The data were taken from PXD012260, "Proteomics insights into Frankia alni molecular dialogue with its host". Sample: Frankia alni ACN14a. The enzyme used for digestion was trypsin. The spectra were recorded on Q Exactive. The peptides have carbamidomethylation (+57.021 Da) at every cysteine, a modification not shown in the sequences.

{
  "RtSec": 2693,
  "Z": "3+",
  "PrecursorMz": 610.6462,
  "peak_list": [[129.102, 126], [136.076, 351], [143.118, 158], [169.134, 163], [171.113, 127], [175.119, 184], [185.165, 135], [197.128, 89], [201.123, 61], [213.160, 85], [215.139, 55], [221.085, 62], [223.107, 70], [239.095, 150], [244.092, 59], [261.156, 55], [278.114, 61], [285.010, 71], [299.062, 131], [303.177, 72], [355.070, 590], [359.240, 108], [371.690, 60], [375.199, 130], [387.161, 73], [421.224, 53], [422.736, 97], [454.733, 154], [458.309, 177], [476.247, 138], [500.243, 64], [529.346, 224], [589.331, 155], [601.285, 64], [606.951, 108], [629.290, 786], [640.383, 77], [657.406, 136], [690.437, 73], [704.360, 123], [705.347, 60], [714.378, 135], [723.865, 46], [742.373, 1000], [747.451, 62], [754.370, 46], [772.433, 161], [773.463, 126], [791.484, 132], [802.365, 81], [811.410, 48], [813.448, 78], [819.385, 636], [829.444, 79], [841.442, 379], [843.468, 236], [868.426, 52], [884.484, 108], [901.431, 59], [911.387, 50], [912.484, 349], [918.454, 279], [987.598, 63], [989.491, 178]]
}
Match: RDDLEIVAVN[+0.9840]DLTNNK (95%)
PTMs: deamidation on N10
Mass error: +0.1 ppm
Cleavages seen: 12 of 15
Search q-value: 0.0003
Source protein: Glyceraldehyde-3-phosphate dehydrogenase A (gapA, Q0RH05)
Organism: Frankia alni
Neutral mass: 1828.917 Da
Fragment ions:
- y1-H2O, 129.102
- internal-VA-CO, 143.118
- internal-VA, 171.113
- internal-IV-CO, 185.165
- internal-LT-H2O, 197.128
- internal-IV, 213.160
- internal-LT, 215.139
- y2, 261.156
- b6++, 371.690
- y3, 375.199
- b3, 387.161
- b7++, 421.224
- y4, 476.247
- b4, 500.243
- y5, 589.331
- b5, 629.290
- y6, 704.360
- a6, 714.378
- b6, 742.373
- y7-NH3, 802.365
- a7, 813.448
- y7, 819.385
- b7, 841.442
- a8, 884.484
- y8-NH3, 901.431
- b8, 912.484
- y8, 918.454
- y9, 989.491